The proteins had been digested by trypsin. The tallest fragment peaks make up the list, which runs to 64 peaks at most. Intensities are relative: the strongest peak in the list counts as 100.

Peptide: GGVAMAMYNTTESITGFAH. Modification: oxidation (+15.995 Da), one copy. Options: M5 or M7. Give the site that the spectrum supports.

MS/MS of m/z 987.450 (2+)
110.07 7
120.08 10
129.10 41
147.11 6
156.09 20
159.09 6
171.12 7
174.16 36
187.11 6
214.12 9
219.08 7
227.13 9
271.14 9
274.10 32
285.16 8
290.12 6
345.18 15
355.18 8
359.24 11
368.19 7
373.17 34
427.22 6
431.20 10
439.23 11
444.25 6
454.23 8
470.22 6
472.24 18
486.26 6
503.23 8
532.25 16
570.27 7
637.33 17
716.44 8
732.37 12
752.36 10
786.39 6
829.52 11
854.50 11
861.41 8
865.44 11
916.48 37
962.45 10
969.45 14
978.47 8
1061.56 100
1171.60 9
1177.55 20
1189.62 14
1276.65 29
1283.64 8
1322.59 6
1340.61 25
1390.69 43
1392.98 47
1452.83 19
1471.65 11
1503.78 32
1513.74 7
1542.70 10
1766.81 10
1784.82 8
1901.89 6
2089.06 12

Modification at M5 explains b6 at 503.23, y13 at 1471.65 and y14 at 1542.70; modification at M7 does not. Site: M5. Peptide: GGVAM[Oxidation]AMYNTTESITGFAH.

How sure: 90%
Ion assignments: {"110.07": "imm(H)", "120.08": "imm(F)", "214.12": "b3", "285.16": "b4", "368.19": "b5-CH4SO", "431.20": "y4", "503.23": "b6", "532.25": "y5", "570.27": "b7-CH4SO", "732.37": "y7", "861.41": "y8", "962.45": "y9", "1177.55": "y11", "1322.59": "y12-H2O", "1340.61": "y12", "1471.65": "y13", "1542.70": "y14"}